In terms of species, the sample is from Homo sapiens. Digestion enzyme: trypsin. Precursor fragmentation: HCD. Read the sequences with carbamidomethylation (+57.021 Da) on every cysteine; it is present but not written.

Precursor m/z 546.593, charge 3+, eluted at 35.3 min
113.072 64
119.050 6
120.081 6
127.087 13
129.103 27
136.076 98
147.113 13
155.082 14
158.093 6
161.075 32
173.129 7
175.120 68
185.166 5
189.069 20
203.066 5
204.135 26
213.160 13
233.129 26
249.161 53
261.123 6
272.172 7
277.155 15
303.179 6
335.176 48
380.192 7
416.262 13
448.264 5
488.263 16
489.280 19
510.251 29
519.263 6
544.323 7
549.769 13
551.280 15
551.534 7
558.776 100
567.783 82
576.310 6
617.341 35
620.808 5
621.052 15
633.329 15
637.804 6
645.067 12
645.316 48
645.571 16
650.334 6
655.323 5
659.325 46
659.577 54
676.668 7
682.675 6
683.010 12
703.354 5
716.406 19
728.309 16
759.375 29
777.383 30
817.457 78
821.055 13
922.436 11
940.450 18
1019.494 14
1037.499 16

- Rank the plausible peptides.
    GMSDLPPYGSGSSVQR (confidence 99%)

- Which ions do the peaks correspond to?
  - y_1, 175.12
- y_2, 303.18
- y_4, 489.28
- y_5, 576.31
- y_6, 633.33
- y_8, 777.38
- y_9, 940.45
- y_10, 1037.50
- y_10²⁺, 519.26
- y_11²⁺, 567.78
- b_2, 189.07
- y_1-NH3, 158.09
- y_8-H2O, 759.38
- y_8-H2O²⁺, 380.19
- y_9-H2O, 922.44
- y_10-H2O, 1019.49
- y_10-H2O²⁺, 510.25
- y_11-H2O²⁺, 558.78
- a_2, 161.08
- int(SD), 203.07
- int(PY-CO), 233.13
- int(PY), 261.12
- Imm-Y, 136.08

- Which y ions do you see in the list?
  y1, y2, y4, y5, y6, y8, y9, y10 and y11.

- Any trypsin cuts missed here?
  None present.

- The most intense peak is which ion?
  m/z 558.776, ion y_11-H2O²⁺, the last 11 residues (PPYGSGSSVQR), charge 2+ after loss of water.

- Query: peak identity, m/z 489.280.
  m/z 489.280 represents y_4, namely the last 4 residues (SVQR), charge 1+.